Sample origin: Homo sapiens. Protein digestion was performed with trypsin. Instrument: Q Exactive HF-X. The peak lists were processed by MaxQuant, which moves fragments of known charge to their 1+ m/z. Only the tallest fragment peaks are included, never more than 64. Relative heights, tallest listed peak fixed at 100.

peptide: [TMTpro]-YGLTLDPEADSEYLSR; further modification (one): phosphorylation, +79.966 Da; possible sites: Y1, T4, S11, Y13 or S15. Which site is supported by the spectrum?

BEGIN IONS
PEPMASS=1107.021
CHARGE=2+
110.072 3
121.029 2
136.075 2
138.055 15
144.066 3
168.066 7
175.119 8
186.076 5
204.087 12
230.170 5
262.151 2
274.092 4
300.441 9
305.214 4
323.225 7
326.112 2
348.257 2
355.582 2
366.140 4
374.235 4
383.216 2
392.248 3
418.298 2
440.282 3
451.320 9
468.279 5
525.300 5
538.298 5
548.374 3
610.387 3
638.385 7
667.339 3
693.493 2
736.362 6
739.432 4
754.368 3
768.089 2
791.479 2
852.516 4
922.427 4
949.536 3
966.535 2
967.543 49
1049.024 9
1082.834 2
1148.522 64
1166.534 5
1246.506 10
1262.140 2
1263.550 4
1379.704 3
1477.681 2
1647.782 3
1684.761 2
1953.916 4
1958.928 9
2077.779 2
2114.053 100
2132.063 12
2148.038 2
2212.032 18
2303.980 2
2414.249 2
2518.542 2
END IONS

S11 fits y4 at 538.298 and y5 at 667.339; the alternative, Y13, fails to. The assignment to S11 agrees with y2 at 262.151, y4 at 538.298 and y5 at 667.339, while the assignment to S15 does not. Compatible with b5 at 852.516, b6 at 967.543 and y10 at 1246.506: S11. Not compatible: T4. Modified at S11: [TMTpro]-YGLTLDPEADS[Phospho]EYLSR.

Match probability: 0.99
Peak labels: 136.075 -> imm. Y, 175.119 -> y1, 262.151 -> y2, 305.214 -> intact tag, 440.282 -> a1, 468.279 -> b1, 525.300 -> b2, 538.298 -> y4, 610.387 -> a3, 638.385 -> b3, 667.339 -> y5, 736.362 -> y6-H3PO4, 739.432 -> b4, 852.516 -> b5, 922.427 -> y8-H3PO4, 949.536 -> b6-H2O, 967.543 -> b6, 1148.522 -> y10-H3PO4, 1246.506 -> y10, 1263.550 -> y11-H3PO4, 1379.704 -> b10, 1477.681 -> y13-H3PO4, 1647.782 -> y15-H3PO4